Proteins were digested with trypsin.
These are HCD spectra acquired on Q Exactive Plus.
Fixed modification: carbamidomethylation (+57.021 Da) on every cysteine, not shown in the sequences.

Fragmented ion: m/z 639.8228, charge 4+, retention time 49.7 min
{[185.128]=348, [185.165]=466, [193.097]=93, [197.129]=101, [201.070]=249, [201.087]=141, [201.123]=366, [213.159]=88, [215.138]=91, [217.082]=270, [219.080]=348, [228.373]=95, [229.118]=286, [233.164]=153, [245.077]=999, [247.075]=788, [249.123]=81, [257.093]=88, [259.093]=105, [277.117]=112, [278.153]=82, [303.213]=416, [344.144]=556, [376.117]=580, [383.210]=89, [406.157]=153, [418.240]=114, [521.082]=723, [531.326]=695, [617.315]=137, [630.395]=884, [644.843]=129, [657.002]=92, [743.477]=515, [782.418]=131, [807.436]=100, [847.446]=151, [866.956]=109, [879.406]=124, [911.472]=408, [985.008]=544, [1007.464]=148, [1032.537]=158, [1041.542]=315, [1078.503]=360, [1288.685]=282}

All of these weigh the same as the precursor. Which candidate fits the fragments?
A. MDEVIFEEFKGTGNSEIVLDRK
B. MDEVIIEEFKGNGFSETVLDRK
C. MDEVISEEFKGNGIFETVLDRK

It is A, MDEVIFEEFKGTGNSEIVLDRK.

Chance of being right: 99%
Interpreted peaks: 185.17 [VI-CO internal], 201.12 [EV-CO internal], 213.16 [VI internal], 217.08 [SE internal], 219.08 [a2], 229.12 [EV internal], 245.08 [DE internal], 247.08 [b2], 249.12 [FE-CO internal], 259.09 [EE internal], 277.12 [FE internal], 303.21 [y2], 344.14 [DEV internal], 376.12 [b3], 406.16 [FEE internal], 418.24 [y3], 531.33 [y4], 630.40 [y5], 644.84 [y12++], 657.00 [y17+++], 743.48 [y6], 782.42 [y14++], 911.47 [y16++], 985.01 [y17++], 1032.54 [y18-H2O++], 1041.54 [y18++], 1288.69 [y12]
Likely co-fragmented peptide: ALLTAEEIAQFDAYHAR (3+, m/z 640.33): 185.13 [b2], 617.32 [y5], 879.41 [y7], 1007.46 [y8], 1078.50 [y9]